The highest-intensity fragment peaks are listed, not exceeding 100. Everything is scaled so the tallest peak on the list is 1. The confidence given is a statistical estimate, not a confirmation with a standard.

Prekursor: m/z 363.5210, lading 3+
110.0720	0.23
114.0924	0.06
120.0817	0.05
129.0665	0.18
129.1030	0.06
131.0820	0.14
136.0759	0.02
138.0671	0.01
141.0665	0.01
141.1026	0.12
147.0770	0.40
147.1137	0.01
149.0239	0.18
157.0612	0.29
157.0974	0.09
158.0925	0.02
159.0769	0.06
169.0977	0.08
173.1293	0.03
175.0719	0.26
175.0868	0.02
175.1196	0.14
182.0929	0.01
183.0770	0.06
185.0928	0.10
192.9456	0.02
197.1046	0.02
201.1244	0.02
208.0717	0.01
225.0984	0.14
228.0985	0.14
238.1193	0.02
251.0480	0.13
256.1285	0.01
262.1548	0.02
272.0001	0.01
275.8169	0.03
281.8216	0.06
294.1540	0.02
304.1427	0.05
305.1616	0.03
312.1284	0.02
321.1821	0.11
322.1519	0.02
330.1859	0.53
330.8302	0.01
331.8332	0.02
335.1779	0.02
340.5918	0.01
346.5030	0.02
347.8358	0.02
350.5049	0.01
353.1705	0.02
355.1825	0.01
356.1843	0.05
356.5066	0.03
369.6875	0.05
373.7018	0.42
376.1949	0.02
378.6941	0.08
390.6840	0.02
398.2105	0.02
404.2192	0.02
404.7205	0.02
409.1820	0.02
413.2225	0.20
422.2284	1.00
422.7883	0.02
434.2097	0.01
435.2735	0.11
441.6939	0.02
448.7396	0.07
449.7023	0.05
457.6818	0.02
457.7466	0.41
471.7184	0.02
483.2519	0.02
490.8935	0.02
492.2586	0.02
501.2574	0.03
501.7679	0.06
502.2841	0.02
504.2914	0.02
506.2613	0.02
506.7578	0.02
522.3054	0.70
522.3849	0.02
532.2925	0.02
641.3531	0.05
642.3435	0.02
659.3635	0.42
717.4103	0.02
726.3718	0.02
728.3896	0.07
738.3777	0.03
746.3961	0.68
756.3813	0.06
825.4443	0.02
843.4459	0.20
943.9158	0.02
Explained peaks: 110.0720 = Imm-H; 120.0817 = Imm-F; 131.0820 = int(SA-CO); 141.0665 = int(SA-H2O); 141.1026 = int(AP-CO); 147.0770 = a2; 157.0612 = b2-H2O; 157.0974 = int(PS-CO); 158.0925 = y1-NH3; 159.0769 = int(SA); 169.0977 = int(AP); 173.1293 = int(SL-CO); 175.0719 = b2; 175.1196 = y1; 185.0928 = int(PS); 197.1046 = int(SH-CO); 201.1244 = int(SL); 225.0984 = int(SH); 228.0985 = b3-H2O; 238.1193 = int(SAP-H2O); 256.1285 = int(SAP); 281.8216 = y7+++; 304.1427 = int(PSH-H2O); 305.1616 = y2-NH3; 312.1284 = int(SHS); 321.1821 = y5-H2O++; 322.1519 = int(PSH); 330.1859 = y5++; 373.7018 = y6++; 409.1820 = int(PSHS); 413.2225 = y7-H2O++; 422.2284 = y7++; 435.2735 = y3; 448.7396 = y8-H2O++; 457.7466 = y8++; 492.2586 = y9-H2O++; 504.2914 = y4-H2O; 522.3054 = y4; 641.3531 = y5-H2O; 642.3435 = y5-NH3; 659.3635 = y5; 728.3896 = y6-H2O; 746.3961 = y6; 825.4443 = y7-H2O; 843.4459 = y7
Peptide candidates:
- SSAPSHSLFR | confident
PTMs: none
Monoisotopic mass: 1087.5411 Da
Precursor error: +0.1 ppm
Share of listed intensity explained: 81%
Backbone bonds with an ion: 7 of 9
Protein: E3 ubiquitin-protein ligase TRIM31 (TRIM31, Q9BZY9)
Location: 354-363
Organism: Homo sapiens
Residues the ladder does not order: L8-F9

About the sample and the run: Derived from Homo sapiens. Precursor fragmentation: HCD.